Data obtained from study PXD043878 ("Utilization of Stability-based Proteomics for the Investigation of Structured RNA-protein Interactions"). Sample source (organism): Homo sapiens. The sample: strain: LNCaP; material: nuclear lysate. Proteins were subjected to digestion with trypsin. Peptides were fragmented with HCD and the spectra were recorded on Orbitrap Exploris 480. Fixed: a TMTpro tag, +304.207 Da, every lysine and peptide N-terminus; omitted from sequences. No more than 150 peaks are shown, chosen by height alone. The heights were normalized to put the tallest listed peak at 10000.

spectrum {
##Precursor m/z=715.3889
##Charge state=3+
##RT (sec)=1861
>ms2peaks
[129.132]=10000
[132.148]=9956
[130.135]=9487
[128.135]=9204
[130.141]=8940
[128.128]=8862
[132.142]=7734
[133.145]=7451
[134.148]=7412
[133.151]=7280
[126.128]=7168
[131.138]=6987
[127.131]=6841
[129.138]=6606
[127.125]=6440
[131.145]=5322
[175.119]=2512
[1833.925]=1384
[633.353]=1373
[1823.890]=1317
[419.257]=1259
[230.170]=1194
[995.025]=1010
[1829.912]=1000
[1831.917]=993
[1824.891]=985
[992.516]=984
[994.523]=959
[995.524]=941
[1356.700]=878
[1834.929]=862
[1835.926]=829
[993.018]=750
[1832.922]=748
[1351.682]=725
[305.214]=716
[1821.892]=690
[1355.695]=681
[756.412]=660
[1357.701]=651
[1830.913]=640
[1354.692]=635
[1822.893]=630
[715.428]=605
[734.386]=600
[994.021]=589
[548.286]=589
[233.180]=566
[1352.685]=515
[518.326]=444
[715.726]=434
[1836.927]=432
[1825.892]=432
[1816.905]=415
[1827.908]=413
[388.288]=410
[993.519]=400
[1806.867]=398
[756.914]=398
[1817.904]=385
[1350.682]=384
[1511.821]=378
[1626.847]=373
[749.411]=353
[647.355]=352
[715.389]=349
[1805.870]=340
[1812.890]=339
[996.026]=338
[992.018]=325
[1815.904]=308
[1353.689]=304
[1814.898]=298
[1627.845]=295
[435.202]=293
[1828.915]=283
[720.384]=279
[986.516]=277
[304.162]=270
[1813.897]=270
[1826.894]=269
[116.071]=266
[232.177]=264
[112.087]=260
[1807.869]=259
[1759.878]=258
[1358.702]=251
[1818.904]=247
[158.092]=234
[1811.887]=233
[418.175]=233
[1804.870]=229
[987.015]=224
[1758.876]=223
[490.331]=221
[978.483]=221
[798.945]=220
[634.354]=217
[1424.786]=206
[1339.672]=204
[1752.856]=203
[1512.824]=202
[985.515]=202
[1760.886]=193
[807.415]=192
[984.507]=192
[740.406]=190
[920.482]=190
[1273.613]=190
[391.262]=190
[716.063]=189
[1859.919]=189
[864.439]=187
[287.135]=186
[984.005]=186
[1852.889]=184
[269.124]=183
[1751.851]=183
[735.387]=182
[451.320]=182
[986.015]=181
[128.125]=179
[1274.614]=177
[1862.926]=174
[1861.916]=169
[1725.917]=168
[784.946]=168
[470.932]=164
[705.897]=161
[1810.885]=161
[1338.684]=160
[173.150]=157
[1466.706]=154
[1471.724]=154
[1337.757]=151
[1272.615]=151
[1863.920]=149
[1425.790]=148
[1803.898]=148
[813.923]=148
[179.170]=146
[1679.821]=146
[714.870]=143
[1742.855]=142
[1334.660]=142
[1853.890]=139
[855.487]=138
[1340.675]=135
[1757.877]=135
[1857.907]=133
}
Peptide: NVDSSGNKSVLMER [0.99]
Modifications: only the fixed ones
Mass error: -4.8 ppm
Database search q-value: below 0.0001
Protein match: Scaffold attachment factor B1 (SAFB, Q15424)
Protein positions: 47-60
Organism: Homo sapiens
Measured neutral mass: 2143.145 Da
Residues whose order the peaks leave open: none
Fragment ions: 175.119 -> y1+ +R; 304.162 -> y2+ +E; 435.202 -> y3+ +M; 548.286 -> y4+ +L; 647.355 -> y5+ +V; 734.386 -> y6+ +S; 1337.757 -> y9+ +GNK; 1424.786 -> y10+ +S; 1511.821 -> y11+ +S; 756.412 -> y11++; 1626.847 -> y12+ +D; 813.923 -> y12++; 1725.917 -> y13+ +V; 419.257 -> b1+ +N; 518.326 -> b2+ +V; 633.353 -> b3+ +D; 720.384 -> b4+ +S; 807.415 -> b5+ +S; 864.439 -> b6+ +G; 978.483 -> b7+ +N; 705.897 -> b8++ +K; 749.411 -> b9++ +S; 798.945 -> b10++ +V; 855.487 -> b11++ +L; 158.092 -> y1-NH3+; 287.135 -> y2-NH3+; 418.175 -> y3-NH3+; 740.406 -> b9-H2O++; 391.262 -> a1+; 490.331 -> a2+; 715.389 -> precursor+++; 112.087 -> immonium R-NH3; 305.214 -> tag ion; 126.128 -> reporter; 127.125 -> reporter; 127.131 -> reporter; 128.125 -> reporter; 128.128 -> reporter; 128.135 -> reporter; 129.132 -> reporter; 129.138 -> reporter; 130.135 -> reporter; 130.141 -> reporter; 131.138 -> reporter; 131.145 -> reporter; 132.142 -> reporter; 132.148 -> reporter; 133.145 -> reporter; 133.151 -> reporter; 134.148 -> reporter; 634.354 -> b3+ isotope; 715.726 -> precursor+++ isotope; 716.063 -> precursor+++ 2nd isotope; 735.387 -> y6+ isotope; 756.914 -> y11++ isotope; 1425.790 -> y10+ isotope; 1512.824 -> y11+ isotope; 1627.845 -> y12+ isotope